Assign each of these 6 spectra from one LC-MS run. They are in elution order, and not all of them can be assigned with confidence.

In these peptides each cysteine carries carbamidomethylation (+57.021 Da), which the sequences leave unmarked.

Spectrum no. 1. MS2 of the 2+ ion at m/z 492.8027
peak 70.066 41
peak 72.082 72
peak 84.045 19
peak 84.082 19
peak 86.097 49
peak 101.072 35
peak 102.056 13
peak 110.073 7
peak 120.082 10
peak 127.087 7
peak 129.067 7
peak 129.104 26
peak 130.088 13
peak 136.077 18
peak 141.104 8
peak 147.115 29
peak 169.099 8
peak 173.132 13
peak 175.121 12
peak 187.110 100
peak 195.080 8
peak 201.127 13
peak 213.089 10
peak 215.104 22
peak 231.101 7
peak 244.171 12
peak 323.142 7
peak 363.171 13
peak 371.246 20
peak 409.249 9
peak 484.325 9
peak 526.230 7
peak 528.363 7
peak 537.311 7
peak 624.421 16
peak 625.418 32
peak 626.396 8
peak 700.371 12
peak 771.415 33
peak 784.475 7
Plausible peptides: unknown

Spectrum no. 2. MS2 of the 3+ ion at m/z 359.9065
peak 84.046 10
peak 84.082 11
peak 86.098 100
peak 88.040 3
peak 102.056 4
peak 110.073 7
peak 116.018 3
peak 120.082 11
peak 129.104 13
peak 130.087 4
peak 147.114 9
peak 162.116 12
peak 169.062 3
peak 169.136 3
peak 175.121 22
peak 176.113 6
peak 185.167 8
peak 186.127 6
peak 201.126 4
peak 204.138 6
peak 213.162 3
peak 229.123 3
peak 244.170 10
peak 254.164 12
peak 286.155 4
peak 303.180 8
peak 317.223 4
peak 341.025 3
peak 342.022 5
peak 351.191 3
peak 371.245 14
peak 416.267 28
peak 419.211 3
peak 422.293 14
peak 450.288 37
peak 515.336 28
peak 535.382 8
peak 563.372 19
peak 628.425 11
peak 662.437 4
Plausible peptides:
  RPPVIVLQR	99%
Chemical formula: C49H88N16O11; Mass error: +14.7 ppm; Taxon: Homo sapiens
Peaks accounted for: imm. L/I at 86.098; b4 at 450.288; y3 at 416.267; y4 at 515.336; y1 at 175.121; b5 at 563.372; a4 at 422.293; b2 at 254.164; y5 at 628.425; imm. Q-NH3 at 84.046; y2 at 303.180; VI-CO internal at 185.167; a5 at 535.382; b3++ at 176.113; y2-NH3 at 286.155; b6 at 662.437; VI internal at 213.162

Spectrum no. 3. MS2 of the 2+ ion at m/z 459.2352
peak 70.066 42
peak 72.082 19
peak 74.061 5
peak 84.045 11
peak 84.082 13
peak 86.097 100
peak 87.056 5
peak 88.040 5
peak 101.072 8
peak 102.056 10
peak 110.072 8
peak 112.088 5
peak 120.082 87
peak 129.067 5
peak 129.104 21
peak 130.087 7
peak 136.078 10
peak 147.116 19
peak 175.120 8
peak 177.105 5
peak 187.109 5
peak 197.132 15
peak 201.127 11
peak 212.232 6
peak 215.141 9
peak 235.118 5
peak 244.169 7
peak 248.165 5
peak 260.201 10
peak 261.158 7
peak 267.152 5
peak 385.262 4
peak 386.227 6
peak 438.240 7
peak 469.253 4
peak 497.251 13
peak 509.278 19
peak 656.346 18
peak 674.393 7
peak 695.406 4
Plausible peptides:
  GGFFASGFK	85%
Chemical formula: C45H60N10O11; Mass error: +12.6 ppm
Peaks accounted for: imm. F at 120.082; y1-H2O at 129.104; y5 at 509.278; y6 at 656.346; imm. K-NH3 at 84.082; y1-NH3 at 130.087; y4 at 438.240; a2 at 87.056

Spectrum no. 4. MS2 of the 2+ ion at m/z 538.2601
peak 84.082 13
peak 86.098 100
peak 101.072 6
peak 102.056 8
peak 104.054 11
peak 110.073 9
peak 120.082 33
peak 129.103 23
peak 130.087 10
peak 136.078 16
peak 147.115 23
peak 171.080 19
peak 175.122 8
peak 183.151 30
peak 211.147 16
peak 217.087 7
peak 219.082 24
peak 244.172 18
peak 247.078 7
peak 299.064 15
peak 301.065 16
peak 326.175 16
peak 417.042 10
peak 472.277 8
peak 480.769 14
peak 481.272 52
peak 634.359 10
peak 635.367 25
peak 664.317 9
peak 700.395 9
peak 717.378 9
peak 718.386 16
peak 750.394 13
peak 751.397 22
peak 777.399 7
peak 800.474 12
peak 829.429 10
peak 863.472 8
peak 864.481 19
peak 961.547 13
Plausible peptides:
  DMELDDLPK	80%
Peaks accounted for: imm. L/I at 86.098; a2 at 219.082; y1-H2O at 129.103; y1 at 147.115; y2 at 244.172; DLP internal at 326.175; imm. K-NH3 at 84.082; imm. M at 104.054; y1-NH3 at 130.087; y6 at 700.395; y4 at 472.277; imm. E at 102.056; b2 at 247.078

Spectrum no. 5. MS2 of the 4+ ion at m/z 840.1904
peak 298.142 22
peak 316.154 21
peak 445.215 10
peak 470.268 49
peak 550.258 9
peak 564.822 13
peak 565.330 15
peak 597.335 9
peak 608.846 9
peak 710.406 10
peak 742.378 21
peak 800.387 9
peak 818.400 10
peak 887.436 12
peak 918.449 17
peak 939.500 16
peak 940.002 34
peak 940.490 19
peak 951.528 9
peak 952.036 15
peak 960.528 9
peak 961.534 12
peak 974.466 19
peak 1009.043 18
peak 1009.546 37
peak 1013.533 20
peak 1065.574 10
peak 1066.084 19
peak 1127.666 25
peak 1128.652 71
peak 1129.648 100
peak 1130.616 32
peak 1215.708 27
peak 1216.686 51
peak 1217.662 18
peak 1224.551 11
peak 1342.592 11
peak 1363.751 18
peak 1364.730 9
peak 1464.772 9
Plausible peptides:
  LSAMHGLIMGGLEVISITDNTPIPHN(+0.98)GCRPR	35%
  LSAMHGLIMGGLEVISITDN(+0.98)TPIPHNGCRPR	5%
Peaks accounted for for the first candidate: y16++ at 918.449; y14++ at 818.400

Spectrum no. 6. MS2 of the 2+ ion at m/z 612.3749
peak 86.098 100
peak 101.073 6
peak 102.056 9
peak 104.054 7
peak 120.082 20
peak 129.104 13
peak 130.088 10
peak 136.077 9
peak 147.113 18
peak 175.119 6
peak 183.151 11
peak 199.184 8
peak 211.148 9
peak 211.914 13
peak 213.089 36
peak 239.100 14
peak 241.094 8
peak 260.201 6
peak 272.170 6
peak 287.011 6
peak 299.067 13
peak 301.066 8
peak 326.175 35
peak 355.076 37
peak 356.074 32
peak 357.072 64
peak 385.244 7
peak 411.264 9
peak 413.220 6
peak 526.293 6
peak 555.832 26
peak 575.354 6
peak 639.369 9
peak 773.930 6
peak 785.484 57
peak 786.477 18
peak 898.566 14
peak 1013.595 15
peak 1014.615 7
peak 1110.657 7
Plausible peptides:
  LPDLPLSDILK	99%
Chemical formula: C57H98N12O17; Mass error: +14.7 ppm; Taxon: Homo sapiens
Peaks accounted for: imm. L/I at 86.098; y7 at 785.484; PD internal at 213.089; b3 at 326.175; y10++ at 555.832; y1 at 147.113; y9 at 1013.595; y8 at 898.566; y1-H2O at 129.104; a2 at 183.151; y1-NH3 at 130.088; LPLS internal at 411.264; b2 at 211.148; y10 at 1110.657; y5 at 575.354; y2 at 260.201; PLSDI internal at 526.293

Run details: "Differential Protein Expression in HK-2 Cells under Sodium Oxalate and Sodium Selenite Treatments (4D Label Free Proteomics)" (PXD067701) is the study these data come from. Species of origin: Homo sapiens. Urea lysis, FASP trypsin digestion; nanoLC (EASY nLC 1200, 30 cm C18, 150 min gradient) on Q Exactive HF-X, data-dependent acquisition, HCD top 60. Conditions of this sample: strain: HK-2; material: cells; treatment: sodium oxalate. Peptides were produced with trypsin as the protease. Peptides were fragmented with HCD.